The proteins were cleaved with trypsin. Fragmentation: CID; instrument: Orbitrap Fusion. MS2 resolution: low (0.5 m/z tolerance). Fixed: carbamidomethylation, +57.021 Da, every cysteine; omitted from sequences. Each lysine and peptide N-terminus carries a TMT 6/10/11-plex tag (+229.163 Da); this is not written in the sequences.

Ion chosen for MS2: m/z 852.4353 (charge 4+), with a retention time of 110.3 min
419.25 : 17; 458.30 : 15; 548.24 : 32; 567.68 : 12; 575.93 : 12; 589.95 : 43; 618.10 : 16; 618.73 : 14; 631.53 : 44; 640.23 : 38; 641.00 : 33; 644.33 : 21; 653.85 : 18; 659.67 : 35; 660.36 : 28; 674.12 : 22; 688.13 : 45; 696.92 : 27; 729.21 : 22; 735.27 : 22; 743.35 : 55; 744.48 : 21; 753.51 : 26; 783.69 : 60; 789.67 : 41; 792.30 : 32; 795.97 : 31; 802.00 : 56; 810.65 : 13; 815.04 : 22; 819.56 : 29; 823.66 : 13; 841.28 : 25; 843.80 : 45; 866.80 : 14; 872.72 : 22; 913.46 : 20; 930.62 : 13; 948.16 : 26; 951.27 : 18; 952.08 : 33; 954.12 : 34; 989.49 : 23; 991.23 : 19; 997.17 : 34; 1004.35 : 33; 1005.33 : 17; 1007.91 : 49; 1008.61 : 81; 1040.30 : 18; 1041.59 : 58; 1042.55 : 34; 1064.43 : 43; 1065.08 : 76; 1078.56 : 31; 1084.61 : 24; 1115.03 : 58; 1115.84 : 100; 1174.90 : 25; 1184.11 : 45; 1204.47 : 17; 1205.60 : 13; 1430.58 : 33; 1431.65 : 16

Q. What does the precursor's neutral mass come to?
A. First m/z − 1.00728, then × 4: 3405.712 Da.

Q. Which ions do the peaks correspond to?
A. 419.25 y_3 | 548.24 y_4 | 792.30 y_6 | 1004.35 y_8 | 1204.47 y_10 | 951.27 y_14(2+) | 1007.91 y_15(2+) | 1064.43 y_16(2+) | 1115.03 y_17(2+) | 789.67 y_18(3+) | 458.30 b_2 | 644.33 b_3 | 743.35 b_4 | 913.46 b_6 | 1041.59 b_7 | 589.95 b_8(2+) | 696.92 b_10(2+) | 753.51 b_11(2+) | 810.65 b_12(2+) | 989.49 b_13(2+) | 735.27 b_15(3+) | 872.72 b_19(3+) | 954.12 b_21(3+) | 997.17 b_22(3+) | 1430.58 y_12 or b_21(2+) | 744.48 b_4+i | 1005.33 y_8+i | 1042.55 b_7+i | 1205.60 y_10+i

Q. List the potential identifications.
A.
* VEWVLGQHTIINKPEAEPDEDEERD 99%

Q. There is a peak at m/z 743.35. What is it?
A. The signal at m/z 743.35 is annotated b_4: the first 4 residues (VEWV), charge 1+.

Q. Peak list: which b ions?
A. b2, b3, b4, b6, b7, b8, b10, b11, b12, b13, b15, b19, b21 and b22.

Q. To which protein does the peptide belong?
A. Thioredoxin domain (PAPYR_7167, A0ABQ8UDM0), residues 165 to 189.